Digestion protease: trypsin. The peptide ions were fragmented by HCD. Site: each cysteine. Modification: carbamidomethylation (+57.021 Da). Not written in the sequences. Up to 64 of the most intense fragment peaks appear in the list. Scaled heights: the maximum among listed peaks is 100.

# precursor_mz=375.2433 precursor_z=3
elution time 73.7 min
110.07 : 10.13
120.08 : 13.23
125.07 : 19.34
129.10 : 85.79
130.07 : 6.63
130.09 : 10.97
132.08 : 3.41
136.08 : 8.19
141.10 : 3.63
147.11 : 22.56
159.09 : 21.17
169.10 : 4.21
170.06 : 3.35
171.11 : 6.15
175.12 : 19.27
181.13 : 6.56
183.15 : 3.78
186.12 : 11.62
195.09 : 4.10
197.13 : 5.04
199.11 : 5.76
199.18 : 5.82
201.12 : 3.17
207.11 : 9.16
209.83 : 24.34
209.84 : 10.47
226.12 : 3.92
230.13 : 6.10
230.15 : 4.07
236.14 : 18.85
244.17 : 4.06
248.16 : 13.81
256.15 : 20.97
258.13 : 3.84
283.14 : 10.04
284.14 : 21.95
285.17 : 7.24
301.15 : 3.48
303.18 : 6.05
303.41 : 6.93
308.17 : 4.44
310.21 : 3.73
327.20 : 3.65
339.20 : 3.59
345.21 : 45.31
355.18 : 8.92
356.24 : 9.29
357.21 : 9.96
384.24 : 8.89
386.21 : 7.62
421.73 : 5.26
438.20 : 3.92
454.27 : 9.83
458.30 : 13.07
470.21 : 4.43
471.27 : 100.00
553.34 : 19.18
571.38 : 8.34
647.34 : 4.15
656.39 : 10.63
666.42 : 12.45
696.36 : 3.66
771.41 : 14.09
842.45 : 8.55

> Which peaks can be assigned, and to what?
  147.11 y1 +K
  248.16 y2 +T
  345.21 y3 +P
  458.30 y4 +L
  571.38 y5 +I
  357.21 b3 +KVE
  454.27 b4 +P
  553.34 b5 +V
  666.42 b6 +I
  129.10 y1-H2O
  130.09 y1-NH3
  230.15 y2-H2O
  327.20 y3-H2O
  339.20 b3-H2O
  310.21 int(PVI)

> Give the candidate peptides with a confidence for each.
* KVEPVILPTK 0.99

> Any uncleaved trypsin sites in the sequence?
The peptide has 1, after K1.

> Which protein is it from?
Mitochondrial ribosomal protein S34 (mRpS34, Q9VV39), residues 113 to 122.

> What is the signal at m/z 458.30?
The ion y4 gives the peak at m/z 458.30; it corresponds to the last 4 residues (LPTK), charge 1+.